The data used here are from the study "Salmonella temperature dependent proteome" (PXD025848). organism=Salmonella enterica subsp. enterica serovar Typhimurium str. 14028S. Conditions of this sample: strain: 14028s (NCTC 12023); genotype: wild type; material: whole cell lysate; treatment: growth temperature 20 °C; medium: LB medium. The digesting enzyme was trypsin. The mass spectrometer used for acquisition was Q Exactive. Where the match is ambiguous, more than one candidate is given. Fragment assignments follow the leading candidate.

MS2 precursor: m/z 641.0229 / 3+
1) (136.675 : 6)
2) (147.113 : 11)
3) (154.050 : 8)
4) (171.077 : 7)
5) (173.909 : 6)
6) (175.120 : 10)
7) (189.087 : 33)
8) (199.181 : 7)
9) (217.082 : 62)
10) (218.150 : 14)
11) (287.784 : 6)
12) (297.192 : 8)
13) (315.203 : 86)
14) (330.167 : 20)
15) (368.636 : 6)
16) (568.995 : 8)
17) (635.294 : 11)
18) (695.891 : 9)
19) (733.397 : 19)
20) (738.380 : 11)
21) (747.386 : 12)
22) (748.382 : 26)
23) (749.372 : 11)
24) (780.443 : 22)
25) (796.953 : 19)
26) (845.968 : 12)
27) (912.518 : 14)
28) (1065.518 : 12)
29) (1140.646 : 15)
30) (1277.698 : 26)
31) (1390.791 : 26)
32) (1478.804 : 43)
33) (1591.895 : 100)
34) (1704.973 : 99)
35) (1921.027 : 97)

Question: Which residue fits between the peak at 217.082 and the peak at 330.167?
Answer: It works out to 113.085, which fits leucine or isoleucine (L/I) (residue mass 113.084).

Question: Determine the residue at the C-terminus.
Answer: Lysine, written K.

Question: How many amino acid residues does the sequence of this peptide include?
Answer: 17 amino acid residues.

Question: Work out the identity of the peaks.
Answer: 147.11 = y1, 218.15 = y2, 315.20 = y3, 780.44 = y7, 1478.80 = y13, 1591.90 = y14, 1704.97 = y15, 569.00 = y15^3, 217.08 = b2, 330.17 = b3, 912.52 = b8, 747.39 = b13^2, 297.19 = y3-H2O, 738.38 = b13-H2O^2, 189.09 = a2

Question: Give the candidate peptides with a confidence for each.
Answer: SELIERLATQQSHIPAK
Estimated probability: 99%